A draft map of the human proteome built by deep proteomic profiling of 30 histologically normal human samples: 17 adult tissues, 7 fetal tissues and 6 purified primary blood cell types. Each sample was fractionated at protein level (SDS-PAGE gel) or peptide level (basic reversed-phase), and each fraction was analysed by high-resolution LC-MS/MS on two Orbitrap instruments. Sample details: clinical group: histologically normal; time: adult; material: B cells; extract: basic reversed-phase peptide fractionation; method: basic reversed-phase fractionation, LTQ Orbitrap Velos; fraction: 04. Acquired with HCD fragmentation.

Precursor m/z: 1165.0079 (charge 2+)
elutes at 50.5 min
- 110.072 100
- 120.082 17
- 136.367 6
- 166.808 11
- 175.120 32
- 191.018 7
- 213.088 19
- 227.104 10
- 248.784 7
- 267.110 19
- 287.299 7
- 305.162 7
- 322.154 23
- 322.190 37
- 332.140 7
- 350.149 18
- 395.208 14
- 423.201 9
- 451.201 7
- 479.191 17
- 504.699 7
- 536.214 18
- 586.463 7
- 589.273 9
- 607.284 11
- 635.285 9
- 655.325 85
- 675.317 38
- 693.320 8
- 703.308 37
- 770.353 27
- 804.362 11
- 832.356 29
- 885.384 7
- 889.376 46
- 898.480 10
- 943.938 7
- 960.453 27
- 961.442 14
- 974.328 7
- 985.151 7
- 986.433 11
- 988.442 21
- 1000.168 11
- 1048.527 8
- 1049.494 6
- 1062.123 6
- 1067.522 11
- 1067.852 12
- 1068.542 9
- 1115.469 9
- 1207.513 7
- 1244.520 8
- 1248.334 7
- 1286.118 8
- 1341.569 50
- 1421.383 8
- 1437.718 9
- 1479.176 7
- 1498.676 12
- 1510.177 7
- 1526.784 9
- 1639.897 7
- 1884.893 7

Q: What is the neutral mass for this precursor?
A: The value is 2328.001 Da, the product of (m/z − 1.00728) and 2.

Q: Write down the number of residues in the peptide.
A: Residues: 20.

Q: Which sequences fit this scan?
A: (-17.03)-QLEPDHEGVPEETDDFGEFR, high, 98%

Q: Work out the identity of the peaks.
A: 110.072 -> Imm-H | 120.082 -> Imm-F | 175.120 -> y1 | 213.088 -> int. PD | 227.104 -> int. EP | 267.110 -> int. HE | 305.162 -> y2-NH3 | 322.190 -> y2 | 350.149 -> int. PDH | 423.201 -> int. HEGV | 479.191 -> int. EPDH | 536.214 -> int. PDHEG | 635.285 -> int. PDHEGV | 655.325 -> y5 | 675.317 -> a6 | 703.308 -> b6 | 770.353 -> y6 | 804.362 -> a7 | 832.356 -> b7 | 885.384 -> y7 | 889.376 -> b8 | 960.453 -> a9 | 986.433 -> y8 | 988.442 -> b9 | 1115.469 -> y9 | 1244.520 -> y10 | 1341.569 -> y11